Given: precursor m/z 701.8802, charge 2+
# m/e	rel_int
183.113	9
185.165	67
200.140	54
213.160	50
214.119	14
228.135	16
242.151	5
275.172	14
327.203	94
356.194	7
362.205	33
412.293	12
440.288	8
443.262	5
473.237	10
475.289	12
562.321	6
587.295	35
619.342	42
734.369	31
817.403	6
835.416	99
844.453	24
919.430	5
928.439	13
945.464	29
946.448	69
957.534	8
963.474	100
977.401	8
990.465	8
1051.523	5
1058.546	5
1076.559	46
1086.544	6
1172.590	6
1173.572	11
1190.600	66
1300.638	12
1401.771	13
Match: LVNIQTDGSISGAK (0.99)
Elemental formula: C59H103N17O22
Precursor error: -0.4 ppm
Matched intensity: 89%
Bonds covered: 10 of 13
Species: Saccharomyces cerevisiae
Precursor neutral mass: 1401.746 Da
Order taken from the database: L1-V2, G12-K14
Assigned peaks:
m/z 185.165: a2
m/z 200.140: y2-H2O
m/z 213.160: b2
m/z 214.119: internal-VN
m/z 228.135: internal-NI
m/z 242.151: internal-IQ
m/z 275.172: y3
m/z 327.203: b3
m/z 356.194: internal-NIQ
m/z 362.205: y4
m/z 412.293: a4
m/z 440.288: b4
m/z 473.237: y10-H2O++
m/z 475.289: y5
m/z 562.321: y6
m/z 587.295: y12-NH3++
m/z 619.342: y7
m/z 734.369: y8
m/z 817.403: y9-H2O
m/z 835.416: y9
m/z 945.464: y10-H2O
m/z 946.448: y10-NH3
m/z 963.474: y10
m/z 1058.546: y11-H2O
m/z 1076.559: y11
m/z 1172.590: y12-H2O
m/z 1173.572: y12-NH3
m/z 1190.600: y12

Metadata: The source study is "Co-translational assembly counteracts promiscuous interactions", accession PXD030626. Source organism: Saccharomyces cerevisiae. Sample conditions: material: affinity pull-down eluate. Digest: trypsin. Spectrometer: Orbitrap Fusion Lumos. Fragment m/z values are singly charged equivalents where a charge could be assigned, and as recorded otherwise.